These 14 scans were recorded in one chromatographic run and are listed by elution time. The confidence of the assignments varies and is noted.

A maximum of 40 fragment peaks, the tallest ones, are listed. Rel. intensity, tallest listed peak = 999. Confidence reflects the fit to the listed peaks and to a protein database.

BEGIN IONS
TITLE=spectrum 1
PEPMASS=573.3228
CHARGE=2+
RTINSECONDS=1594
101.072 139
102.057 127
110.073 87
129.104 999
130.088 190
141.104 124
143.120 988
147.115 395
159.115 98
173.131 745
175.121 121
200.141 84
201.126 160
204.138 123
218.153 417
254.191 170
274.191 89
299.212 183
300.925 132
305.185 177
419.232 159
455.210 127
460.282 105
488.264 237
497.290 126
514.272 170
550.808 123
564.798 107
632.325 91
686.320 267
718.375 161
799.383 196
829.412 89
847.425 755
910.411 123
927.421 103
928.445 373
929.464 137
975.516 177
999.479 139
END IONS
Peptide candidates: {"(cam)-LKEDAISNAK": "fairly confident, 85%"}
Measured neutral mass: 1144.631 Da
Interpreted peaks: Imm-E at 102.06 | y1-H2O at 129.10 | y1-NH3 at 130.09 | a1 at 143.12 | y1 at 147.12 | y2-H2O at 200.14 | y2-NH3 at 201.13 | y2 at 218.15 | b2 at 299.21 | y4 at 419.23 | y9++ at 488.26 | p-NH3++ at 564.80 | y7 at 718.38 | y8-H2O at 829.41 | y8 at 847.43 | y9 at 975.52

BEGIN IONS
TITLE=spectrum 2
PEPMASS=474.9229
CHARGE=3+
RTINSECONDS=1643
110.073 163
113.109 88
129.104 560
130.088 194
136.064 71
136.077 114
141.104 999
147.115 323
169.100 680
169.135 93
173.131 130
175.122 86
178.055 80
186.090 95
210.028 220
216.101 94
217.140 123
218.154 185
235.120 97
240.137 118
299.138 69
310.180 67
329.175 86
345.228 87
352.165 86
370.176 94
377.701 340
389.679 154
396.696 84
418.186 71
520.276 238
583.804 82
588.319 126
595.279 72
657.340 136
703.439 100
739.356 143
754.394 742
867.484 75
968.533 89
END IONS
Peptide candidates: {"(+26)-AAANTTLPHSSGAAK": "fairly confident, 85%"}
Measured neutral mass: 1421.747 Da
Interpreted peaks: Imm-H at 110.07 | y1-H2O at 129.10 | y1-NH3 at 130.09 | a2 at 141.10 | y1 at 147.12 | b2 at 169.10 | int(AN) at 186.09 | int(NT) at 216.10 | y2 at 218.15 | int(PH) at 235.12 | b3 at 240.14 | y7++ at 329.18 | y8++ at 377.70 | y6 at 520.28 | y12-NH3++ at 583.80 | y7 at 657.34 | y8 at 754.39 | y9 at 867.48 | y10 at 968.53

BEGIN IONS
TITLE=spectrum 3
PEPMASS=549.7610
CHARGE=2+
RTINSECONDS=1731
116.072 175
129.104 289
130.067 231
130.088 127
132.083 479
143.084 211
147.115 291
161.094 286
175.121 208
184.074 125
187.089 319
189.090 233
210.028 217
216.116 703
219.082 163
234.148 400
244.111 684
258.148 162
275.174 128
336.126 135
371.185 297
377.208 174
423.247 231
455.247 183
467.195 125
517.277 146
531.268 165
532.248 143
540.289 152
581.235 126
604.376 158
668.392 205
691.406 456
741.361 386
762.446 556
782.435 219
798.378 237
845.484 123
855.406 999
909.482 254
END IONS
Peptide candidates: {"GWGGP(ox)THDQK": "doubtful, 35%", "GWGGPTH(ox)DQK": "doubtful, 35%"}
Too few site-determining ions to place the modification firmly.
Measured neutral mass: 1097.507 Da
Interpreted peaks, assuming the first: y1-H2O at 129.10 | y1-NH3 at 130.09 | y1 at 147.12 | a2 at 216.12 | b2 at 244.11 | y2-NH3 at 258.15 | y2 at 275.17 | y6++ at 371.19 | int(P(ox)THD) at 467.20 | y6 at 741.36 | y7 at 798.38 | y8 at 855.41

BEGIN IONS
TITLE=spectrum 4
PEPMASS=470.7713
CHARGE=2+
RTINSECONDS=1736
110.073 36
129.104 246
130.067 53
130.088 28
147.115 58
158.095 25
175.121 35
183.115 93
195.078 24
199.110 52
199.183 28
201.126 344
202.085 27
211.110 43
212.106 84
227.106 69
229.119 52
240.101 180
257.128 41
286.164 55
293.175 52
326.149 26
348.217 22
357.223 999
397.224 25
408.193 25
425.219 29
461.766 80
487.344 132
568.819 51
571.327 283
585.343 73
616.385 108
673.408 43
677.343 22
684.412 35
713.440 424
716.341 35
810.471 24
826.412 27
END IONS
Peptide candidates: {"(cam)-QAIPGGNVK": "doubtful, 35%"}
Measured neutral mass: 939.528 Da
Interpreted peaks: y1-H2O at 129.10 | y1-NH3 at 130.09 | y1 at 147.12 | a1 at 158.10 | b2-NH3 at 240.10 | b2 at 257.13 | y6++ at 286.16 | p-H2O++ at 461.77 | y6 at 571.33 | b7-H2O at 677.34 | y7 at 684.41

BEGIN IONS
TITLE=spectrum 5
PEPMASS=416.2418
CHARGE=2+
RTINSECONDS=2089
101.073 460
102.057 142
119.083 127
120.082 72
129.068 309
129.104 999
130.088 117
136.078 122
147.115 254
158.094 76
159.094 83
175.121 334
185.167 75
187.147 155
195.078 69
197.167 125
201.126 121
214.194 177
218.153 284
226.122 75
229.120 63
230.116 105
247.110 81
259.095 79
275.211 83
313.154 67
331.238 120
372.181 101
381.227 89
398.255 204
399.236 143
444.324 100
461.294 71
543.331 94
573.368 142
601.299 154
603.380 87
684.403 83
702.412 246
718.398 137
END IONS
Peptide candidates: {"GAEELIAK picked at isotope +1": "confident, 99%"}
Measured neutral mass: 830.469 Da (M+1 peak)
Interpreted peaks: a2 at 101.07 | Imm-E at 102.06 | b2 at 129.07 | y1-H2O at 129.10 | y1-NH3 at 130.09 | y1 at 147.12 | y2-NH3 at 201.13 | y2 at 218.15 | a3 at 230.12 | y3 at 331.24 | int(EEL) at 372.18 | y4 at 444.32 | y5 at 573.37 | y6-H2O at 684.40 | y6 at 702.41

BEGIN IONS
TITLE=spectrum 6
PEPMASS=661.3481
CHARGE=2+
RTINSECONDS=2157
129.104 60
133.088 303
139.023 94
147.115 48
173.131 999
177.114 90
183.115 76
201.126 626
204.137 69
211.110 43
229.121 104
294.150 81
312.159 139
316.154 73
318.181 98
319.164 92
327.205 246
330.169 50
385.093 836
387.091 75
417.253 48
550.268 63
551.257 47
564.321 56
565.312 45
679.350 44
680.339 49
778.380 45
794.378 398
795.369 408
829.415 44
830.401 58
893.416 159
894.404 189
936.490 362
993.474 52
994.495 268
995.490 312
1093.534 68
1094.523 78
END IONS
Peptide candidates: not identified
Measured neutral mass: 1320.682 Da

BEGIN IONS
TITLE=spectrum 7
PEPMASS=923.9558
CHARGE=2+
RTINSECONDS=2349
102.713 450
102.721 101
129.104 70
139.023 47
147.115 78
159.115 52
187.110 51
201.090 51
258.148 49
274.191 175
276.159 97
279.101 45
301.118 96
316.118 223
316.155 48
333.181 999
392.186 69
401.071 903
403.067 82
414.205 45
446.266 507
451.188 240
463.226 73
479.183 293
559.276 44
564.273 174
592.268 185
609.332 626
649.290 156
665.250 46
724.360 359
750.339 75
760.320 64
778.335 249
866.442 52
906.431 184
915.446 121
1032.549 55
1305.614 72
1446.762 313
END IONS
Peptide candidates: {"N(deam)GQLKDNAESLTGEDVR": "tentative, 60%"}
Measured neutral mass: 1845.897 Da
Interpreted peaks: y2 at 274.19 | b3 at 301.12 | b4 at 414.21 | y16++ at 866.44 | p-NH3++ at 915.45 | y12 at 1305.61

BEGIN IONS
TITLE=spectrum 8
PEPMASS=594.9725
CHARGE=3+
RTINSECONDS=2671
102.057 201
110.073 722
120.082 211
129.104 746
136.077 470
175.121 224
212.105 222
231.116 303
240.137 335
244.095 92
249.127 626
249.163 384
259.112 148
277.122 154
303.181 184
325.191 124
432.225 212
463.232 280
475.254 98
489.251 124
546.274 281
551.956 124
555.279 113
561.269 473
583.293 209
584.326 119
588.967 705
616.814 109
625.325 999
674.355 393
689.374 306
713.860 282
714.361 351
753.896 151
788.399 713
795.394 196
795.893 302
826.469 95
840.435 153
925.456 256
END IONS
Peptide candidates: {"EFEKPNIHNIEEGAR": "confident, 99%"}
Protein: DNA-directed RNA polymerase subunit alpha (rpoA, A0AB35G077)
Taxon: Leuconostoc gelidum
Measured neutral mass: 1781.896 Da
Interpreted peaks: a1 at 102.06 | Imm-H at 110.07 | Imm-F at 120.08 | y1 at 175.12 | int(PN) at 212.11 | a2 at 249.13 | b2-H2O at 259.11 | b2 at 277.12 | y3 at 303.18 | int(PNI) at 325.19 | y4 at 432.23 | y8++ at 463.23 | b8-H2O++ at 489.25 | b9-H2O++ at 546.27 | y14+++ at 551.96 | b9++ at 555.28 | y5 at 561.27 | p-H2O+++ at 588.97 | y11-NH3++ at 616.81 | y11++ at 625.33 | y6 at 674.36 | y12++ at 689.37 | y13++ at 753.90 | y7 at 788.40 | b14-H2O++ at 795.89 | b7-H2O at 840.44 | y8 at 925.46

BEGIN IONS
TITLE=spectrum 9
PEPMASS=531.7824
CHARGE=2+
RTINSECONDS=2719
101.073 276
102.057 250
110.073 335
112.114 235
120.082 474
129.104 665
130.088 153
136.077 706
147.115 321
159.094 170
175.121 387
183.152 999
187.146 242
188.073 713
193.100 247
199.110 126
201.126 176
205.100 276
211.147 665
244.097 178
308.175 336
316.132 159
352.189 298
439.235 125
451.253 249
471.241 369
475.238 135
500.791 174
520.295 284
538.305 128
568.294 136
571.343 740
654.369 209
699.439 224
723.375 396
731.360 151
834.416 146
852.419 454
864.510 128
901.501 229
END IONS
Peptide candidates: {"(+26)-LAEGAGDYLK": "doubtful, 35%"}
Measured neutral mass: 1061.550 Da
Interpreted peaks: a1 at 112.11 | y1-H2O at 129.10 | y1-NH3 at 130.09 | Imm-Y at 136.08 | y1 at 147.12 | a2 at 183.15 | b2 at 211.15 | y7 at 723.38 | y8-H2O at 834.42 | y8 at 852.42

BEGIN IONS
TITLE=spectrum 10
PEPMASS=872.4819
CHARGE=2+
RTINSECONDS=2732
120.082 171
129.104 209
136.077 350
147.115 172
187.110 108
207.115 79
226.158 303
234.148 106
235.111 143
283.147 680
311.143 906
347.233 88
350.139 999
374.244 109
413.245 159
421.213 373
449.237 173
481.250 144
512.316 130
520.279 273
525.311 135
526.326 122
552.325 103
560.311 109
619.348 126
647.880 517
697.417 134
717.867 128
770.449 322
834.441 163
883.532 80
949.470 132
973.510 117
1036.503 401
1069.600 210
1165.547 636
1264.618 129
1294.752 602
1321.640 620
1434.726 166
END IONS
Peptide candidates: {"YADVPKGELPLGENLK picked at isotope +1": "confident, 99%"}
Measured neutral mass: 1742.949 Da (M+1 peak)
Interpreted peaks: y1-H2O at 129.10 | Imm-Y at 136.08 | y1 at 147.12 | a2 at 207.12 | b2 at 235.11 | b3 at 350.14 | y3 at 374.24 | int(PKGEL) at 525.31 | y5 at 560.31 | y12++ at 647.88 | y13++ at 697.42 | y7 at 770.45 | y8 at 883.53 | b9 at 973.51 | y10 at 1069.60 | y12 at 1294.75

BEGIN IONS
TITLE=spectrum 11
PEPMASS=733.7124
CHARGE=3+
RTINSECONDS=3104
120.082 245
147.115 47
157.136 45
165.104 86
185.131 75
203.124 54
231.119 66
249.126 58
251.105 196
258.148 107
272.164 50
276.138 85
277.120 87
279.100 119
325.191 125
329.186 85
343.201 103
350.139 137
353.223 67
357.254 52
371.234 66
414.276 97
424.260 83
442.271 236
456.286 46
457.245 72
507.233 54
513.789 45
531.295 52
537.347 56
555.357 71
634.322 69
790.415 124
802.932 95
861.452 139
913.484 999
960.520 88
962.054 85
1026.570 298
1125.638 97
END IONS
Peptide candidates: {"DYALMPHVHINMYQQPLK picked at isotope +1": "leaning, 70%"}
Measured neutral mass: 2198.115 Da (M+1 peak)
Interpreted peaks: y1 at 147.12 | a2 at 251.11 | b2 at 279.10 | b3 at 350.14 | y3 at 357.25 | y13++ at 802.93 | y16++ at 960.52

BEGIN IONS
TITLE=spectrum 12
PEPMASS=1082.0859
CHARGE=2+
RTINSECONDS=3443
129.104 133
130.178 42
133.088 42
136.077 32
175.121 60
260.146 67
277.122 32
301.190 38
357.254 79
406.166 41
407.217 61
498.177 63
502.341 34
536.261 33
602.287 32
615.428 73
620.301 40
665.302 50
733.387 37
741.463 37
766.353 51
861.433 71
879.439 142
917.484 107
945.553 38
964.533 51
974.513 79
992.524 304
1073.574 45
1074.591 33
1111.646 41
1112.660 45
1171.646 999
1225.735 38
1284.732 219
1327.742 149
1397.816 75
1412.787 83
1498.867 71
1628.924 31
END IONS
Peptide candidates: {"ITM(ox)YGNEILGAELPSTVPLK picked at isotope +1": "tentative, 40%"}
Measured neutral mass: 2162.157 Da (M+1 peak)
Interpreted peaks: y1-H2O at 129.10 | Imm-Y at 136.08 | y3 at 357.25 | y7 at 741.46 | y18++ at 974.51 | y11 at 1111.65

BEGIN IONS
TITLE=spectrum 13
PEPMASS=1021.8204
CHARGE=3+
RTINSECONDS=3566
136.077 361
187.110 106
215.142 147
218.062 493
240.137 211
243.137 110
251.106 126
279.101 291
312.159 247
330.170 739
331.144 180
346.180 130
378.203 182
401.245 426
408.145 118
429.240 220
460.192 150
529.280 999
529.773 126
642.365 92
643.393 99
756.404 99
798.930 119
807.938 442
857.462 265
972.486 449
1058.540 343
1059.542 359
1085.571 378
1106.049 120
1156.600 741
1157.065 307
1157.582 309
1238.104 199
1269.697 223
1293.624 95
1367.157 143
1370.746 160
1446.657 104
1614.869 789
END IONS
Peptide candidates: none found
Measured neutral mass: 3062.439 Da

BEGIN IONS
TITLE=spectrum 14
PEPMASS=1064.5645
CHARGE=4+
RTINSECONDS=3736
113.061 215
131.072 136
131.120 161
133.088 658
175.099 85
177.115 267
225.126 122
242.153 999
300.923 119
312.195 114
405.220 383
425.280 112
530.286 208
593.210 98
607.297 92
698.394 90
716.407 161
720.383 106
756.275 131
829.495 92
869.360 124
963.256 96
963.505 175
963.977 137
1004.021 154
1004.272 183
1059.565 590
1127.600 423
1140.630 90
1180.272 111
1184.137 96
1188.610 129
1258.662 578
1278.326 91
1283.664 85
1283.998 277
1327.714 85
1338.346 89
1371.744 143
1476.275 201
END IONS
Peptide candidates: {"LQYPTIIMNNNPSDATLLPHLADKQYLEPLEISDVMR picked at isotope +2": "leaning, 80%"}
Measured neutral mass: 4254.229 Da (M+2 peak)
Interpreted peaks: b2-NH3 at 225.13 | b2 at 242.15 | int(PTI) at 312.20 | b3 at 405.22 | int(PTII) at 425.28 | y9++ at 530.29 | y5 at 607.30 | b6-H2O at 698.39 | b6 at 716.41 | y6 at 720.38 | b7 at 829.50 | y9 at 1059.57 | y19++ at 1127.60 | y20++ at 1184.14 | b10 at 1188.61 | b23-NH3++ at 1258.66 | b34+++ at 1283.66 | b34+++ 13C at 1284.00 | y26++ at 1476.28

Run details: Sample details: material: bacterial cells; medium: meat simulation medium; time: exponential growth phase. Proteins were cut into peptides with trypsin. Spectra were recorded on Q Exactive HF-X using HCD fragmentation.